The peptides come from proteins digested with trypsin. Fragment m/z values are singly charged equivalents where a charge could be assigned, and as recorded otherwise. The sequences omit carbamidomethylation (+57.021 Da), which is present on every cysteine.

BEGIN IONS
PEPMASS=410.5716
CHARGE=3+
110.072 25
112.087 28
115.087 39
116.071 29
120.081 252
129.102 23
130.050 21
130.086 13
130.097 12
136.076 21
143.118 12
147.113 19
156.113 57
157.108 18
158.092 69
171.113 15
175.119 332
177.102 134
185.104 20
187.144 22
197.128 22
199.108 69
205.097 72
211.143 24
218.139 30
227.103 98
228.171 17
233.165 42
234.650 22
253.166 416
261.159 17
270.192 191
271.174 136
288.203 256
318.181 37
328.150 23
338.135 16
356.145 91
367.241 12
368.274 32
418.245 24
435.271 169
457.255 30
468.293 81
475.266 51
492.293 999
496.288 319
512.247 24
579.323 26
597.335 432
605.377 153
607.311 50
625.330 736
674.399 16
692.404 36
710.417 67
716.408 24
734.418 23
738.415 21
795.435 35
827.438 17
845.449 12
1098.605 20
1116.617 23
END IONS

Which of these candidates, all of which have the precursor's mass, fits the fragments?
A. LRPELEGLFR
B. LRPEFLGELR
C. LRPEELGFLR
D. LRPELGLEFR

The answer is C, LRPEELGFLR. The b and y ion matches total 11 for A, 7 for B, 14 for C and 6 for D.

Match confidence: 99%
Assignments:
112.087  R-NH3 immonium
120.081  F immonium
143.118  internal-LG-CO
157.108  y(1)-H2O
158.092  y(1)-NH3
171.113  internal-LG
175.119  y(1)
177.102  internal-GF-CO
199.108  internal-PE-CO
205.097  internal-GF
218.139  y(3)++
227.103  internal-PE
233.165  internal-FL-CO
253.166  b(2)-NH3
261.159  internal-FL
270.192  b(2)
271.174  y(2)-NH3
288.203  y(2)
318.181  internal-LGF
338.135  internal-PEE-H2O
356.145  internal-PEE
367.241  b(3)
418.245  y(3)-NH3
435.271  y(3)
468.293  a(4)
475.266  y(4)-NH3
492.293  y(4)
496.288  b(4)
512.247  internal-RPEE
597.335  a(5)
605.377  y(5)
625.330  b(5)
710.417  a(6)
716.408  y(6)-H2O
734.418  y(6)
738.415  b(6)
795.435  b(7)
845.449  y(7)-H2O
1098.605  y(9)-H2O
1116.617  y(9)